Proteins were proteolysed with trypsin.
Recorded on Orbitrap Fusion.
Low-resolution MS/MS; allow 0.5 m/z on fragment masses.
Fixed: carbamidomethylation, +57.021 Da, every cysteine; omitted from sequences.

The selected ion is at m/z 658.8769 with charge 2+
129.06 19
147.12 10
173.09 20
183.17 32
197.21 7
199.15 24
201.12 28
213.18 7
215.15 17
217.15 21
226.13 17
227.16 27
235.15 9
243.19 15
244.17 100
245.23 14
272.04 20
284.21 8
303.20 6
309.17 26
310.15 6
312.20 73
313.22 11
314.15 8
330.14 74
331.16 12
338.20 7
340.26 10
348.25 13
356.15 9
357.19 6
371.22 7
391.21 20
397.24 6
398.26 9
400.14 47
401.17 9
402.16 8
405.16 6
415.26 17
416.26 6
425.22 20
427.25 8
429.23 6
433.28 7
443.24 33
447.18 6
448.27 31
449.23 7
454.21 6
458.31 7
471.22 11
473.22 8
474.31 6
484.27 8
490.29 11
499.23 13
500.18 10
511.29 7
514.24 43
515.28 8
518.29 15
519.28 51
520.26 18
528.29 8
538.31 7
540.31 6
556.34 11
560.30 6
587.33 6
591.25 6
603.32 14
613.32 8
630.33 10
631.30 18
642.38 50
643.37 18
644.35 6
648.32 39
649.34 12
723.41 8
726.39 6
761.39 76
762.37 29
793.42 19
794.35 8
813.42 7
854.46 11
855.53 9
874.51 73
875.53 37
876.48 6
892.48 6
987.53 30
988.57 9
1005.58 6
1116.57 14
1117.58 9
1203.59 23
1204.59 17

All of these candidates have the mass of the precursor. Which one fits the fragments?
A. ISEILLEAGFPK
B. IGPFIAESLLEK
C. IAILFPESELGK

(A)

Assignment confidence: 0.99
Labelled peaks: 244.17 is y2, 761.39 is y7, 330.14 is b3, 874.51 is y8, 312.20 is b3-H2O, 519.28 is y5, 648.32 is y6, 875.53 is y8 isotope, 443.24 is b4, 183.17 is b2-H2O, 448.27 is y4, 987.53 is y9, 762.37 is y7 isotope, 201.12 is b2, 227.16 is y2-NH3, 1203.59 is y11, 173.09 is a2, 425.22 is b4-H2O, 391.21 is y3, 129.06 is y1-H2O, 631.30 is y6-NH3, 520.26 is y5 isotope, 1204.59 is y11 isotope, 226.13 is y2-H2O, 415.26 is a4, 1116.57 is y10, 649.34 is y6 isotope, 556.34 is b5, 630.33 is y6-H2O, 147.12 is y1, 1117.58 is y10 isotope, 988.57 is y9 isotope, 528.29 is a5, 538.31 is b5-H2O, 449.23 is y4 isotope